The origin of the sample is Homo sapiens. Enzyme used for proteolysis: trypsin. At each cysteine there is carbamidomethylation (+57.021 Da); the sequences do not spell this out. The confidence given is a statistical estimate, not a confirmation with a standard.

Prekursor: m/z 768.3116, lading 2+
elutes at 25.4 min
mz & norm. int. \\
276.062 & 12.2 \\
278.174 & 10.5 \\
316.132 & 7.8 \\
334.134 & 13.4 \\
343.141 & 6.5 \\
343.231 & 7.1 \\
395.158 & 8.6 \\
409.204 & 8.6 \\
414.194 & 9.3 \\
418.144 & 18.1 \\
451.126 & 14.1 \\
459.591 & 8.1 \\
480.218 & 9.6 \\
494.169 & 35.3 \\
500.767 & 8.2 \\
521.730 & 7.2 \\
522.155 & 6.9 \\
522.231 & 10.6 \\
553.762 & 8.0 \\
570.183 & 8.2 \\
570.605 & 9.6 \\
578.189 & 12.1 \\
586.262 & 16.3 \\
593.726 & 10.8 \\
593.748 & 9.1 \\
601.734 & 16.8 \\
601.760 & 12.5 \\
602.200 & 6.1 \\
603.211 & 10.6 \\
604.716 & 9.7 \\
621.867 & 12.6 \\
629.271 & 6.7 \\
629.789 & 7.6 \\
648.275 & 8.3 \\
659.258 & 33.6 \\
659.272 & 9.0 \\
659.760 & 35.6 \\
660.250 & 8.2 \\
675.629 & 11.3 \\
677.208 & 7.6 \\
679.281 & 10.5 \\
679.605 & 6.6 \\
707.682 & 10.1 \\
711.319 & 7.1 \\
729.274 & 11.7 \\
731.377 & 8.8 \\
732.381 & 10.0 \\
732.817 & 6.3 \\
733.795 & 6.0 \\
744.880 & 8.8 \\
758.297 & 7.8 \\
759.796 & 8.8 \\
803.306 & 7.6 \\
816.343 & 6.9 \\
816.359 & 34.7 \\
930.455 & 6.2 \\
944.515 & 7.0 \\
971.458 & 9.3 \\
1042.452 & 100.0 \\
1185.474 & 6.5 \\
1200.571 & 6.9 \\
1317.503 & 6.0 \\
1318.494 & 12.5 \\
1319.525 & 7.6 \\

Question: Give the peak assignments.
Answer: y8 at 1042.452; y10++ M+1 at 659.760; b4 at 494.169; y6 at 816.359; y10++ at 659.258; y9++ at 601.734; y4 at 586.262; b3 at 334.134; prec-NH3++ at 759.796; b3-H2O at 316.132; b7-H2O at 803.306; y8++ at 521.730; y3 at 343.231; y9-NH3 at 1185.474; y10 at 1317.503

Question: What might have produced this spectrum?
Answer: {"AFDCPETEY[Phospho]PVK": "99%"}

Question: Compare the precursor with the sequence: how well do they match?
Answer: The error is +2.3 ppm relative to the theoretical m/z of 768.3098.

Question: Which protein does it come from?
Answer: Nardilysin (NRDC, O43847), residues 671 to 682.

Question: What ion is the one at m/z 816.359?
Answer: m/z 816.359 is assigned as y6, that is, the last 6 residues (TEYPVK), charge 1+.

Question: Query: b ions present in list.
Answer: b3 and b4.